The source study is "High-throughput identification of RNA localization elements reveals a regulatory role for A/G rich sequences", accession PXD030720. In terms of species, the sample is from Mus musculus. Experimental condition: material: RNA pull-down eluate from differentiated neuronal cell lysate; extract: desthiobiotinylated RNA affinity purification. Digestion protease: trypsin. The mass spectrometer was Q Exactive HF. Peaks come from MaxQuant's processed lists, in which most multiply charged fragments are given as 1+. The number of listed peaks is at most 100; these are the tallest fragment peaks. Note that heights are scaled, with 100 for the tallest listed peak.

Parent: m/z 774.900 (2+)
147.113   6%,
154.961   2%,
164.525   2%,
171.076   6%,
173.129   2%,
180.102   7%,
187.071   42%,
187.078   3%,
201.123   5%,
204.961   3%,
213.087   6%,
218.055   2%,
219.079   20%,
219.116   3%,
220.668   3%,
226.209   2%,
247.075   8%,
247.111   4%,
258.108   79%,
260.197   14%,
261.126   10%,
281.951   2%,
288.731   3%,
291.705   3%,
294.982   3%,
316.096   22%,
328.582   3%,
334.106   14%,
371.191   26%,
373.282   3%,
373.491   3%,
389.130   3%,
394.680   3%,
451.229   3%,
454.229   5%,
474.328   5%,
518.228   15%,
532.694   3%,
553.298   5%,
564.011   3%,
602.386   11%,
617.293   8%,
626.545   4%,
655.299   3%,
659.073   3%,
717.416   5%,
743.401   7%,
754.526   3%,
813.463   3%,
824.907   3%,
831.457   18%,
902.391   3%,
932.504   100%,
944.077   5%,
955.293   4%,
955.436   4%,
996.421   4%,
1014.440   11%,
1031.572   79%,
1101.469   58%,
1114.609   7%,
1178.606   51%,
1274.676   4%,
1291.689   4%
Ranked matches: {"DAALM[Oxidation]VTNDGATILK": "very strong, 99%"}
Mods: oxidation on M5
Monoisotopic mass: 1547.7865 Da
Bonds covered: 12 of 14
Protein: T-complex protein 1 subunit beta (Cct2, P80314)
Location: 58-72
Species: Mus musculus
Precursor neutral mass: 1547.785 Da
Order not fixed by the main ion series: D1-A2, G10-A11
Fragment matches:
932.504 → y9
1031.572 → y10
258.108 → b3
1178.606 → y11
187.071 → b2
371.191 → b4
831.457 → y8
518.228 → b5
260.197 → y2
602.386 → y6
261.126 → int LM[Oxidation]
617.293 → b6
1114.609 → y11-CH4SO
147.113 → y1
553.298 → b6-CH4SO
474.328 → y4
717.416 → y7
454.229 → b5-CH4SO
201.123 → int VT
1291.689 → y12
1274.676 → y12-NH3
247.111 → int M[Oxidation]V
373.282 → y3
219.116 → int M[Oxidation]V-CO
173.129 → int VT-CO